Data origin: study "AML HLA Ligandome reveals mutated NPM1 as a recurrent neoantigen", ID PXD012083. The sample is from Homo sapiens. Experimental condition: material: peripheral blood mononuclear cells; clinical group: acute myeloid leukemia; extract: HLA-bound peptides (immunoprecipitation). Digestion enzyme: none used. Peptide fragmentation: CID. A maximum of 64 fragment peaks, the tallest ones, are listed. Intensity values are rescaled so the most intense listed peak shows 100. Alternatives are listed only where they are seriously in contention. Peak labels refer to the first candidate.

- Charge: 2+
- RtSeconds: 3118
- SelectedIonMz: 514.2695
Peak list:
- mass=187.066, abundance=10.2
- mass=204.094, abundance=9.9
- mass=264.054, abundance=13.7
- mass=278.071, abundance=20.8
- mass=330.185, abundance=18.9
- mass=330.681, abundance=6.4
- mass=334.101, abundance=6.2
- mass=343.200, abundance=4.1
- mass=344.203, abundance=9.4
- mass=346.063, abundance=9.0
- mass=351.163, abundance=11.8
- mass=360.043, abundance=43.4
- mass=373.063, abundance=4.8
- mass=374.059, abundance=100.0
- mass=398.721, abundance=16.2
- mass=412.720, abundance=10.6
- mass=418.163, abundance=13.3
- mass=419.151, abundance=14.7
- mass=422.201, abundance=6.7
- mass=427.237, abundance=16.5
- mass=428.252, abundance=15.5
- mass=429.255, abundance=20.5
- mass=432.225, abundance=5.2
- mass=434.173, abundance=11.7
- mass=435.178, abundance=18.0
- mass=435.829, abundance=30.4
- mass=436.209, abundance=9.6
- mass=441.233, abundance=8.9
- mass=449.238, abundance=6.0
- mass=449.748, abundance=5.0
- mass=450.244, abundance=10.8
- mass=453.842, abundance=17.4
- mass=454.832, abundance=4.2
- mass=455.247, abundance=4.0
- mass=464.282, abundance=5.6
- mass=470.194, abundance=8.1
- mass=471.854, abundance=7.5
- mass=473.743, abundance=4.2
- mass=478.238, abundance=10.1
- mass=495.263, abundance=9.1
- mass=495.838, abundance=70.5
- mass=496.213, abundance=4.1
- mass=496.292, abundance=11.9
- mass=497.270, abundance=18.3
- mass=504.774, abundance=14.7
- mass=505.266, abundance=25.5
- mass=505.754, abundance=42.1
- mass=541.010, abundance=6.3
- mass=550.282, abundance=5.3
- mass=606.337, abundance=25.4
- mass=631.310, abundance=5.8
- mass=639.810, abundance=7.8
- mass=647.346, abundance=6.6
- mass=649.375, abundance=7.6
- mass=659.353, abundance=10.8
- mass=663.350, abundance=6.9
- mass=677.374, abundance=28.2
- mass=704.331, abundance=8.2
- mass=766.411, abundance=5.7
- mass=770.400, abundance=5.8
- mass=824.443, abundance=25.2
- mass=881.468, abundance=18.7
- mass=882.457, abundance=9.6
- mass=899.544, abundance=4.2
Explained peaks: 505.75 = precursor-NH3++, 677.37 = b6+, 505.27 = precursor-H2O++, 606.34 = b5+, 824.44 = b7+, 330.19 = b6-H2O++, 881.47 = b8+, 351.16 = y3+, 659.35 = b6-H2O+, 450.24 = a4+, 412.72 = b7++, 478.24 = b4+, 204.09 = y2+, 436.21 = y8++, 441.23 = b8++, 649.38 = a6+, 422.20 = y4+, 330.68 = b6-NH3++, 432.23 = b8-H2O++
Assignment: RSFSKAFGQ
Reliability: very high, 98%
Modified residues: none | Formula: C46H70N14O13 | Theoretical neutral mass: 1026.5247 Da | Error: -0.2 ppm | Share of listed intensity explained: 31% | Cleavages seen: 6 of 8 | Protein match: Nucleolar RNA helicase 2 (DDX21, Q9NR30) | Protein's organism: Homo sapiens | Residues the ladder does not order: S2-S4